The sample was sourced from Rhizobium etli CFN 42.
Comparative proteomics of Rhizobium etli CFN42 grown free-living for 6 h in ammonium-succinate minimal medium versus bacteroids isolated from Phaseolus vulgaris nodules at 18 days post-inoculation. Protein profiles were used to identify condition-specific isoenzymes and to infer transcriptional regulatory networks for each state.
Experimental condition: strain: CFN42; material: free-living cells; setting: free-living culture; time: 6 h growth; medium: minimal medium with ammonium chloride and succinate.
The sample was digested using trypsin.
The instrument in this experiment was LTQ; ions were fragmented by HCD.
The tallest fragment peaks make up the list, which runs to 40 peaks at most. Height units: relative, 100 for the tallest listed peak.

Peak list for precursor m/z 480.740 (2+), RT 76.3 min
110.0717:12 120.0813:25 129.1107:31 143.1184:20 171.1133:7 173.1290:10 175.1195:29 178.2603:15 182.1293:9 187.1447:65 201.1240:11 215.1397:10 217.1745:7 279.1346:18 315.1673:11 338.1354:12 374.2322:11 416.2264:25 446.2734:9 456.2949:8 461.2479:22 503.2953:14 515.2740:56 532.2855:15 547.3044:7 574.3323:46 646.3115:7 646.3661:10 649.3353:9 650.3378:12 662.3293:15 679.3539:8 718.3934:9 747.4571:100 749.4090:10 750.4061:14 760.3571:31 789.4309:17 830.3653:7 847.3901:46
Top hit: ISNMPGWR
Match confidence: 99%
Competing matches: none
Mods: none
Molecular formula: C42H65N13O11S
Theoretical neutral mass: 959.4647 Da
Share of listed intensity explained: 26%
Backbone bonds with an ion: 5 of 7
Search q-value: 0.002
Protein: Probable glutathione S-transferase protein (RHE_CH01216, Q2KAW5)
Measured neutral mass: 959.465 Da
Peak identities: [(173.1290, "a2"), (175.1195, "y1"), (201.1240, "b2"), (315.1673, "b3"), (515.2740, "y4"), (646.3115, "y5"), (760.3571, "y6"), (830.3653, "y7-NH3"), (847.3901, "y7")]